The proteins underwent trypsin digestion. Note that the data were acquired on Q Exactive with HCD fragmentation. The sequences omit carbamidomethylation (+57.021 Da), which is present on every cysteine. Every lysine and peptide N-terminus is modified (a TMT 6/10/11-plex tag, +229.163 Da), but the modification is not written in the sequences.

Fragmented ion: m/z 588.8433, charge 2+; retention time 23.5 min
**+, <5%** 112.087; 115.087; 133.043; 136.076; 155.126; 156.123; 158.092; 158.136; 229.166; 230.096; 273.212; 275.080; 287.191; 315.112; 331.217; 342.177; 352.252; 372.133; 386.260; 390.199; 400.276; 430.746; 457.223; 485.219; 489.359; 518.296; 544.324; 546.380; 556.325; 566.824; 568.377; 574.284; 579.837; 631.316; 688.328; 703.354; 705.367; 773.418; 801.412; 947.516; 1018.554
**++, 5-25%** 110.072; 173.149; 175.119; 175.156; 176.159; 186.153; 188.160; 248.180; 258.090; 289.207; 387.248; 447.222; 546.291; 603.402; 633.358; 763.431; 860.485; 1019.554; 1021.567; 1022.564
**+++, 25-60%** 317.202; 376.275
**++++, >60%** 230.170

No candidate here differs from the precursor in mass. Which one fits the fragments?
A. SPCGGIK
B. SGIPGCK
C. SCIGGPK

Answer: A
Tally of matched b and y ions: 11 for A, 5 for B and 5 for C.

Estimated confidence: 99%
Fragment assignments:
imm(C(cam)) 133.043
tag ion 230.170
int. CGG 275.080
a1 289.207
int. PCG 315.112
b1 317.202
int. PCGG 372.133
y1 376.275
a2 386.260
y6++ 430.746
int. PCGGI 485.219
y2 489.359
a3 546.291
y3 546.380
b3 574.284
prec-H2O++ 579.837
y4 603.402
b5 688.328
y5 763.431
a6 773.418
b6 801.412
y6 860.485